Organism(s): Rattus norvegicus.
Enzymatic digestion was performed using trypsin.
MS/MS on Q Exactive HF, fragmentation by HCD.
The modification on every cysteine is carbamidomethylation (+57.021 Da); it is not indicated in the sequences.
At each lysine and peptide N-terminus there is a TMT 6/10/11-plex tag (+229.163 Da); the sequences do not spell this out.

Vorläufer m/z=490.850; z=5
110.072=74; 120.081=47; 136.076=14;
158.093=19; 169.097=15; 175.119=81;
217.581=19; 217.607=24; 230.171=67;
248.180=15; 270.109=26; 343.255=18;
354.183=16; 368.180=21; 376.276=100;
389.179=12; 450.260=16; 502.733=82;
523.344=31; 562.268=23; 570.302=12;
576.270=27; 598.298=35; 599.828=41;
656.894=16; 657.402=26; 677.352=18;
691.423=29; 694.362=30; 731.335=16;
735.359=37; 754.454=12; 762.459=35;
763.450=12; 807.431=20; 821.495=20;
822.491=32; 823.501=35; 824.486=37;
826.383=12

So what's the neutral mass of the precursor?
Mass (neutral) 2449.214 Da, computed as (m/z − 1.00728) × 5.

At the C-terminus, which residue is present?
Lysine, i.e. K.

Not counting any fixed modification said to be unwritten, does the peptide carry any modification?
No reportable modification.

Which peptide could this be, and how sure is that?
ACHHPGDFTPAMHASLDK, 0.99

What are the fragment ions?
376.276,y1+
502.733,b7++
110.072,immonium H
230.171,cleaved tag
120.081,immonium F
599.828,y9++
735.359,b4+
598.298,b3+
762.459,y5+
691.423,y4+
576.270,b8++
270.109,int PGD
368.180,b4++
450.260,y6++
169.097,int PA
570.302,a3+